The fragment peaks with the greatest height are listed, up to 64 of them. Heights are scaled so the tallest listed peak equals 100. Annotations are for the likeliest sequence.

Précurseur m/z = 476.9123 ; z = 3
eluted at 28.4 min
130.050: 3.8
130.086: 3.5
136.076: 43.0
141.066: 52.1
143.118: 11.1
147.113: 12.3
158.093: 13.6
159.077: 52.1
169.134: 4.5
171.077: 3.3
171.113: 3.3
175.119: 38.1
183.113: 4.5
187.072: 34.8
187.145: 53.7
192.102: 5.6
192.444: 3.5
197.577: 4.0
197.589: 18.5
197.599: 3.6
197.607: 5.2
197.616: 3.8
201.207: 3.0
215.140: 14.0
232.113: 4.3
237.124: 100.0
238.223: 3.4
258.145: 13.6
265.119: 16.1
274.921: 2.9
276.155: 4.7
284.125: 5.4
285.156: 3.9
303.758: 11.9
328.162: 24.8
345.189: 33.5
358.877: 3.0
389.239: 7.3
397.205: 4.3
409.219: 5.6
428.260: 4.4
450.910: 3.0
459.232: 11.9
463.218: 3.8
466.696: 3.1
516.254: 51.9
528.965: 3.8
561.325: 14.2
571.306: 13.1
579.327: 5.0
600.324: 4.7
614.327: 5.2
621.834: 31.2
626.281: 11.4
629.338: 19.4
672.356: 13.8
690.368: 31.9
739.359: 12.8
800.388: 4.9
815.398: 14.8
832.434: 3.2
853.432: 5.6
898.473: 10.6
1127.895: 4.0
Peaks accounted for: 158.093 is y1-17, 159.077 is a2, 175.119 is y1, 187.072 is b2, 285.156 is IGN internal, 328.162 is y3-17, 345.189 is y3, 428.260 is TGLR internal, 459.232 is y4, 516.254 is y5, 571.306 is y11^2+, 614.327 is b6, 621.834 is y12^2+, 629.338 is y6, 800.388 is b8, 815.398 is y8
What it could be:
* GETGLRGEIGNP[+15.9949]GR, moderate
Precursor neutral mass: 1427.715 Da

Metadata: Derived from Equus caballus. Proteins were proteolysed with trypsin. The mass spectrometer was Q Exactive HF.